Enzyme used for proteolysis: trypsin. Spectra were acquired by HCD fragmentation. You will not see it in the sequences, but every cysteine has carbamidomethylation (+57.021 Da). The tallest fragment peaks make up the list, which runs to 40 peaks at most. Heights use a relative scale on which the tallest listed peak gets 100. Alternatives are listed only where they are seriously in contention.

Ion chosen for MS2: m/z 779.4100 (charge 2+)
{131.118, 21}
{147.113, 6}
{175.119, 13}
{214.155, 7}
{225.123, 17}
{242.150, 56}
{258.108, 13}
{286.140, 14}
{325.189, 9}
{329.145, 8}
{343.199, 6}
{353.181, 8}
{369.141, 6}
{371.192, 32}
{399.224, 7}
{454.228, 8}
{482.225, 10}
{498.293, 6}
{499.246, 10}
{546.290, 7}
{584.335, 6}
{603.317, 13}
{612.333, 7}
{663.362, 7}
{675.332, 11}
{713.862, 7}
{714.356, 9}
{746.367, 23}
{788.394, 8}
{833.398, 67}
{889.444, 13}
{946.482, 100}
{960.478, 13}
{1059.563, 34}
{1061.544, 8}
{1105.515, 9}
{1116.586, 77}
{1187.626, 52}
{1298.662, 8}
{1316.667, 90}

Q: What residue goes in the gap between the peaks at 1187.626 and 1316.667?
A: The gap amounts to 129.041; the matching residue is glutamate (E) at residue mass 129.043.

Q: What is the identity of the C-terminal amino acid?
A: Arginine, R.

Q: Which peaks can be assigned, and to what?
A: 175.119 is y1 +R, 546.290 is y4 +ELQ(+0.98), 675.332 is y5 +E, 746.367 is y6 +A, 833.398 is y7 +S, 946.482 is y8 +L, 1059.563 is y9 +I, 1116.586 is y10 +G, 1187.626 is y11 +A, 1316.667 is y12 +E, 242.150 is b2 +LQ, 371.192 is b3 +E, 499.246 is b5 +AG, 612.333 is b6 +I, 1298.662 is y12-H2O, 713.862 is y13-H2O++, 714.356 is y13-NH3++, 225.123 is b2-NH3, 353.181 is b3-H2O, 482.225 is b5-NH3, 214.155 is a2, 343.199 is a3, 584.335 is a6, 258.108 is int(QE), 329.145 is int(QEA)

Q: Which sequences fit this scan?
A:
#1 LQEAGILSAEELQ(+0.98)R	99%

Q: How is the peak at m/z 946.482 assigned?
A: The ion at m/z 946.482 is y8, corresponding to the last 8 residues (LSAEELQR), charge 1+.